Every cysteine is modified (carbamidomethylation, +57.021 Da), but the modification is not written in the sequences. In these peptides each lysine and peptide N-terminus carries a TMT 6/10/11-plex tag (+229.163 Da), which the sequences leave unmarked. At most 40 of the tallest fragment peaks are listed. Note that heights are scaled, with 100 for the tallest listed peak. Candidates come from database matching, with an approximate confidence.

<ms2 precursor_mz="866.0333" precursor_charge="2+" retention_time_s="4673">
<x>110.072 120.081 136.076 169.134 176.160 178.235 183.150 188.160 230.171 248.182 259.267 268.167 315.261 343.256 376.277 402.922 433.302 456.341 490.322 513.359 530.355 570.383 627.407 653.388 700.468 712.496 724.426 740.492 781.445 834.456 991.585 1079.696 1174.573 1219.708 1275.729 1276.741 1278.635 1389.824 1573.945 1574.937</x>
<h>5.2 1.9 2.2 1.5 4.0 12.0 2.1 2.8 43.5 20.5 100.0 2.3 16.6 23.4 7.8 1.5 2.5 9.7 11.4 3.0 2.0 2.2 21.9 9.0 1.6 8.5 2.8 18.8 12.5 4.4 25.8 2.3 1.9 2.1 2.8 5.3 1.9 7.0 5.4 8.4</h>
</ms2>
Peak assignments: 376.277 (y1), 433.302 (y2), 490.322 (y3), 653.388 (y4), 724.426 (y5), 781.445 (y6), 991.585 (y8), 1275.729 (y12), 343.256 (b1), 456.341 (b2), 513.359 (b3), 570.383 (b4), 627.407 (b5), 740.492 (b6), 315.261 (a1), 712.496 (a6), 268.167 (int(GLP)), 136.076 (imm Y), 230.171 (intact tag)
Top candidate: IIGGGLPIGAYGGK (secure)
Elemental formula: C75[13C]8H137N17[15N]2O20
Matched intensity: 54%
Backbone bonds with an ion: 12 of 13
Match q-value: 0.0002
Protein match: Glutamate-1-semialdehyde 2,1-aminomutase 2 (gsaB, P71084)
Position in protein: 268-281
Protein's organism: Bacillus subtilis
Order not shown by the fragments: P7-I8

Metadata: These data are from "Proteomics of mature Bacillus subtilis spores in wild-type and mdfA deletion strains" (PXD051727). Derived from Bacillus subtilis PY79. Conditions of this sample: strain: PY79; material: mature spores; extract: high pH reversed-phase peptide fraction; fraction: 7. Digest: trypsin. Mass spectrometer: Orbitrap Fusion.